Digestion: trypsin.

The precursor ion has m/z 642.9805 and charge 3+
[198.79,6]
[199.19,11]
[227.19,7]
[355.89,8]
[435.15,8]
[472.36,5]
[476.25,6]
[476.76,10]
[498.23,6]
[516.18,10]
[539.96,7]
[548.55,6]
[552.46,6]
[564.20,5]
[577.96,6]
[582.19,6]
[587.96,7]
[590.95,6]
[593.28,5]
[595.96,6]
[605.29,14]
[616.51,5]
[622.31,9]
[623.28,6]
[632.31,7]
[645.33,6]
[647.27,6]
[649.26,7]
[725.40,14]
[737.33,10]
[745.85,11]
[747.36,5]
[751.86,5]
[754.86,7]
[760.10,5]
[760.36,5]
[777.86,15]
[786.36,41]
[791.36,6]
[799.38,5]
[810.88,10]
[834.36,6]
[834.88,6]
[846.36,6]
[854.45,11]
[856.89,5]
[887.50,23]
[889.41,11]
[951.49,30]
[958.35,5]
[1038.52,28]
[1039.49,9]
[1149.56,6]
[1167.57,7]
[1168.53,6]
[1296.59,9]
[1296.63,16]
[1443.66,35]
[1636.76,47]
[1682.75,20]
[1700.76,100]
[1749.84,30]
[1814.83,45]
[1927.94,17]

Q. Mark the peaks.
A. 476.25 y8^2; 498.23 y4; 725.40 y6; 760.36 b6; 786.36 y13^2; 854.45 y7; 887.50 y8-CH4SO; 889.41 b7; 951.49 y8; 1038.52 y9; 1149.56 y10-H2O; 1167.57 y10; 1296.63 y11; 1443.66 y12; 1636.76 y14-CH4SO; 1682.75 y14-H2O; 1700.76 y14; 1749.84 y15-CH4SO

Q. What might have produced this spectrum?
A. ILEQM(ox)EESPEKVM(ox)FGK [near certain]